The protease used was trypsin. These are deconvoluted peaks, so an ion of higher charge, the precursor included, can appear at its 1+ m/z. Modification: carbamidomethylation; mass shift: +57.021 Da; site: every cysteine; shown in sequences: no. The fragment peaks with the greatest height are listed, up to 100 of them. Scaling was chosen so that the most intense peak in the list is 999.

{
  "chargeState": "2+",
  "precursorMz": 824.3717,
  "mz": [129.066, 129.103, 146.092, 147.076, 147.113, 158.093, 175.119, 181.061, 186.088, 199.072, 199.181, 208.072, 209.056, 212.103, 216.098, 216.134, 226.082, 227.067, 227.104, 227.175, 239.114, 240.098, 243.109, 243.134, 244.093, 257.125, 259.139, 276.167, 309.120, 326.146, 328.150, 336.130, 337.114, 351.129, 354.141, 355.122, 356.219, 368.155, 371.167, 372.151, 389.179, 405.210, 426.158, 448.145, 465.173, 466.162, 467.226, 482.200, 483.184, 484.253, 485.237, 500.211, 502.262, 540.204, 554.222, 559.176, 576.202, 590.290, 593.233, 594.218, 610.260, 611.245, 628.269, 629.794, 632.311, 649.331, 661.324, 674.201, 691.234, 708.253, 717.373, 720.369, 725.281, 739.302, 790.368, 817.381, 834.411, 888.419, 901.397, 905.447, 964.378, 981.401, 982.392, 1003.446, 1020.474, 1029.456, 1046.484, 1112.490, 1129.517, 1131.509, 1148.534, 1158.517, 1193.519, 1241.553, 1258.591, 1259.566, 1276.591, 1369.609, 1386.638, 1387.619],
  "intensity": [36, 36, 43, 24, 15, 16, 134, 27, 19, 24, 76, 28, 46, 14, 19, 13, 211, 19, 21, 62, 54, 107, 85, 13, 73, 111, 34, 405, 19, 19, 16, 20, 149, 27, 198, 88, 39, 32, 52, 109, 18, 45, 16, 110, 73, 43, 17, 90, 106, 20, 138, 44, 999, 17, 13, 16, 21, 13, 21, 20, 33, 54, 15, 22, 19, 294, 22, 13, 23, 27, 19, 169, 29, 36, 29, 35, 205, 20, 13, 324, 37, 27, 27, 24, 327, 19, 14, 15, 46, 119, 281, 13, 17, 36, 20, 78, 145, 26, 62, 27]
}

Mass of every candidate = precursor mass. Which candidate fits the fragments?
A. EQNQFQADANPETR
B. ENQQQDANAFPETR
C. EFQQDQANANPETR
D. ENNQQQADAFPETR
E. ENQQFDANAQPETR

Result: B, ENQQQDANAFPETR. Compare the matched b and y ions: 8 for A, 15 for B, 4 for C, 7 for D and 9 for E.

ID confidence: secure, 99%
Ion assignments:
* 175.119 = y1
* 276.167 = y2
* 405.210 = y3
* 502.262 = y4
* 649.331 = y5
* 720.369 = y6
* 834.411 = y7
* 905.447 = y8
* 1020.474 = y9
* 1148.534 = y10
* 1276.591 = y11
* 244.093 = b2
* 372.151 = b3
* 500.211 = b4
* 628.269 = b5
* 158.093 = y1-NH3
* 259.139 = y2-NH3
* 484.253 = y4-H2O
* 485.237 = y4-NH3
* 817.381 = y7-NH3
* 888.419 = y8-NH3
* 1003.446 = y9-NH3
* 1131.509 = y10-NH3
* 1258.591 = y11-H2O
* 1259.566 = y11-NH3
* 629.794 = y11-H2O²⁺
* 1386.638 = y12-H2O
* 1387.619 = y12-NH3
* 226.082 = b2-H2O
* 227.067 = b2-NH3
* 354.141 = b3-H2O
* 355.122 = b3-NH3
* 482.200 = b4-H2O
* 483.184 = b4-NH3
* 610.260 = b5-H2O
* 611.245 = b5-NH3
* 725.281 = b6-H2O
* 981.401 = b9-H2O
* 982.392 = b9-NH3
* 216.098 = a2
* 186.088 = int AN
* 227.104 = int PE
* 243.109 = int NQ
* 257.125 = int QQ
* 328.150 = int PET
* 371.167 = int NQQ